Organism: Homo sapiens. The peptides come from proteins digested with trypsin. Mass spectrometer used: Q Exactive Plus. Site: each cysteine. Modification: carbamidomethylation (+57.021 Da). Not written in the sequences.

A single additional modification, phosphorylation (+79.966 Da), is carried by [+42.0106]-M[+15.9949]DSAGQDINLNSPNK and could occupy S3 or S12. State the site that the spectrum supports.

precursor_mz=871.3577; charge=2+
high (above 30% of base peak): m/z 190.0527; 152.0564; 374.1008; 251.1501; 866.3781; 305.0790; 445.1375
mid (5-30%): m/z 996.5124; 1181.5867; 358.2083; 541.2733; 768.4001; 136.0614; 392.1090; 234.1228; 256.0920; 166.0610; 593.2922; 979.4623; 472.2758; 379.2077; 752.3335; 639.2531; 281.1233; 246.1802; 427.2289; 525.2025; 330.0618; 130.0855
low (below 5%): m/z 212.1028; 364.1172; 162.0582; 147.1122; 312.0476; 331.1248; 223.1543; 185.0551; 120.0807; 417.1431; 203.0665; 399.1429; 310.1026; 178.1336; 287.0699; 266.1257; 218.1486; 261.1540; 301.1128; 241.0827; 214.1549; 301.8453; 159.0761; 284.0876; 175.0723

Assigned site S12: [+42.0106]-M[+15.9949]DSAGQDINLNS[+79.9663]PNK. Judged by b3 at 392.1090, y7 at 866.3781 and y8 at 979.4623, the fit is to S12 and not to S3.

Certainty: 0.99
Marked peaks: 130.09: y1-NH3, 147.11: y1, 159.08: internal SA, 162.06: a1, 175.07: internal DS-CO, 185.06: internal DS-H2O, 190.05: b1, 203.07: internal DS, 212.10: internal PN, 241.08: b2-CH4SO, 261.15: y2, 287.07: b2-H2O, 301.11: internal GQD, 305.08: b2, 331.12: internal DSAG, 358.21: y3, 364.12: a3, 374.10: b3-H2O, 392.11: b3, 427.23: y4-H3PO4, 445.14: b4-H2O, 525.20: y4, 541.27: y5-H3PO4, 639.25: y5, 752.33: y6, 768.40: y7-H3PO4, 866.38: y7, 979.46: y8, 996.51: y9-H3PO4, 1181.59: y11-H3PO4